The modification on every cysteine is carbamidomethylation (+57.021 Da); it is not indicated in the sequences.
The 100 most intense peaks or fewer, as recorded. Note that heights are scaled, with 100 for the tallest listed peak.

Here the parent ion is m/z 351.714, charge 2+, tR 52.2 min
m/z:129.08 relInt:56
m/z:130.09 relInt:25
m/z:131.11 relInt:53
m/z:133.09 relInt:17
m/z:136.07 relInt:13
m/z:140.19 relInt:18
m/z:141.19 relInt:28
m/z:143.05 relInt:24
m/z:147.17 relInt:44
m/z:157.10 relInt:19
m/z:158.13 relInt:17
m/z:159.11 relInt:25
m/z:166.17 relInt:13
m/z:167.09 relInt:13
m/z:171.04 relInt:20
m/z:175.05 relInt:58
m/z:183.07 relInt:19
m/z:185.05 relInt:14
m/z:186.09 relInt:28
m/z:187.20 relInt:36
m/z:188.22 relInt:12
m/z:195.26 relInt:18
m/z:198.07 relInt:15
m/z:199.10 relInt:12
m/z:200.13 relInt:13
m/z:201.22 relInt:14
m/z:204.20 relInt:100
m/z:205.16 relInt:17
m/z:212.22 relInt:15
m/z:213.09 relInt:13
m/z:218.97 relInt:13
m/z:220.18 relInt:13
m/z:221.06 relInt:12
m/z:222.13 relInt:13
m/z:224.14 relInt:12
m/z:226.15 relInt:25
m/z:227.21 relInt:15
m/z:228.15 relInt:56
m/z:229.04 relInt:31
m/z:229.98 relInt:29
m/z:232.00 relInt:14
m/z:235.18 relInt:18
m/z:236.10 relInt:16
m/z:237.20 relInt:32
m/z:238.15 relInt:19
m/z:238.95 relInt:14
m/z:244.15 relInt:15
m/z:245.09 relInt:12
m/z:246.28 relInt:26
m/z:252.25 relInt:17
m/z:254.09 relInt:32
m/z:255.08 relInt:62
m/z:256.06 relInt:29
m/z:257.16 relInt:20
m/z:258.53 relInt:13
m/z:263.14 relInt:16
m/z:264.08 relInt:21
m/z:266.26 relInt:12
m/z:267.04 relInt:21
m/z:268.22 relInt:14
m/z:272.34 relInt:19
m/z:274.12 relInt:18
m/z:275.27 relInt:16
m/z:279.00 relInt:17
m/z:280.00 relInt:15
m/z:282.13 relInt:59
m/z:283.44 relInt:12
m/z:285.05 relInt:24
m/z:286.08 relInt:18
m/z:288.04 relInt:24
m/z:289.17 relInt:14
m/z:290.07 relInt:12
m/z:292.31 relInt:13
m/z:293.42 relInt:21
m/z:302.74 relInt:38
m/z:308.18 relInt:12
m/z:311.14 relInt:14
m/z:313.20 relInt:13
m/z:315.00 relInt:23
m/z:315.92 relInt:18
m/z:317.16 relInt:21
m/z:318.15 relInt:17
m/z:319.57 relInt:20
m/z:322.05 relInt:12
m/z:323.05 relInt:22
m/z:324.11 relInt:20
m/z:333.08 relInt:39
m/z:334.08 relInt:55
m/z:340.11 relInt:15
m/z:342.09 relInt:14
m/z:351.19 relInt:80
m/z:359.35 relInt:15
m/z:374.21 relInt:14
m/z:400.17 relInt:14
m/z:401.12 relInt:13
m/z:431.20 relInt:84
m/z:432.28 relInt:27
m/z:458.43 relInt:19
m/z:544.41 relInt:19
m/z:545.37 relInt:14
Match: GTIGGIGK, fairly high
Formula: C30H55N9O10
Intensity explained: 20%
Cleavages seen: 6 of 7
Protein: Vacuolar aminopeptidase 1 (APE1, P14904)
Residues: 287-294
Organism: Saccharomyces cerevisiae
Assignments:
| m/z | ion |
|---|---|
| 204.20 | y2 |
| 431.20 | y5 |
| 129.08 | y1-H2O |
| 131.11 | a2 |
| 147.17 | y1 |
| 432.28 | y5 M+1 |
| 159.11 | b2 |
| 317.16 | y3 |
| 544.41 | y6 |
| 272.34 | b3 |
| 244.15 | a3 |
| 374.21 | y4 |

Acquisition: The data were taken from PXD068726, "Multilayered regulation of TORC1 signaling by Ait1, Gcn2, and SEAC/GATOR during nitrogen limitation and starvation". Sample organism: Saccharomyces cerevisiae. The digestion used trypsin. Acquired on Orbitrap Fusion Lumos. The fragment scans are low resolution (about ±0.5 m/z).